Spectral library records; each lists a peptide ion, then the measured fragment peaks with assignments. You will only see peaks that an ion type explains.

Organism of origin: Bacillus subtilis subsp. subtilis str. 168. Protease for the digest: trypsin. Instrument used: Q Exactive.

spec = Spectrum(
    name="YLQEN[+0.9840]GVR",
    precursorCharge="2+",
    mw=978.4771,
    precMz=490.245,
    m_z=[101.071, 102.055, 136.076, 175.119, 249.160, 274.185, 277.156, 331.209, 446.236, 575.276, 703.340, 816.425],
    I=[6, 12, 100, 38, 43, 6, 5, 29, 20, 15, 32, 7],
    ann=["imm Q", "imm E", "imm Y", "y1", "a2", "y2", "b2", "y3", "y4", "y5", "y6", "y7"]
)
Match probability: 0.99

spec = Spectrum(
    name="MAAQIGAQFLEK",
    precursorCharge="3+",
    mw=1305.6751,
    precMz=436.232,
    m_z=[101.071, 104.054, 120.081, 129.066, 129.103, 130.087, 143.082, 147.113, 175.091, 200.103, 203.084, 257.126, 258.145, 271.141, 274.123, 276.156, 389.237, 402.180, 536.309, 647.336, 664.365, 735.398, 792.425],
    I=[83, 39, 66, 30, 54, 38, 24, 49, 75, 84, 100, 21, 56, 30, 51, 43, 18, 70, 68, 16, 21, 17, 41],
    ann=["imm Q", "imm M", "imm F", "int(GA)", "y1-H2O", "y1-NH3", "int(AA)", "y1", "a2", "int(AQ)", "b2", "int(GAQ)", "y2-H2O", "int(AAQ)", "b3", "y2", "y3", "b4", "y4", "y5-NH3", "y5", "y6", "y7"]
)
Match probability: 0.99